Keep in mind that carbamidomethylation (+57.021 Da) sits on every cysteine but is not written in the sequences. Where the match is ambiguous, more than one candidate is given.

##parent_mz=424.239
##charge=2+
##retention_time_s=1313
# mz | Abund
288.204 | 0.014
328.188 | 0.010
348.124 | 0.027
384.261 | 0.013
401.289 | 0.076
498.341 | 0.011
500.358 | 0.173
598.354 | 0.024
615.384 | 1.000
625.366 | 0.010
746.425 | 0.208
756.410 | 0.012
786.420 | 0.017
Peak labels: 288.204 (y2) | 328.188 (internal DVL) | 348.124 (b3) | 384.261 (y3-17) | 401.289 (y3) | 500.358 (y4) | 598.354 (y5-17) | 615.384 (y5) | 746.425 (y6)
Possible peptides:
  TMDVLIR | 0.99
PTMs: none; Molecular formula: C36H66N10O11S; Bonds covered: 5 of 6; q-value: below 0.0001; Precursor neutral mass: 846.463 Da; Order not shown by the fragments: I6-R7

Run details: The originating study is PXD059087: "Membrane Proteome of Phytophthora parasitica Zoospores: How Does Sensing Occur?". The sample was taken from Phytophthora nicotianae. Conditions of this sample: material: zoospore flagella membrane fraction; time: zoospore stage; medium: V8 liquid medium, then 2% water agar for 7 days, zoospores released in water; extract: membrane-enriched (Mem-PER), SDS-PAGE gel band in-gel tryptic digest. Cleaved with trypsin. MS used: timsTOF Pro.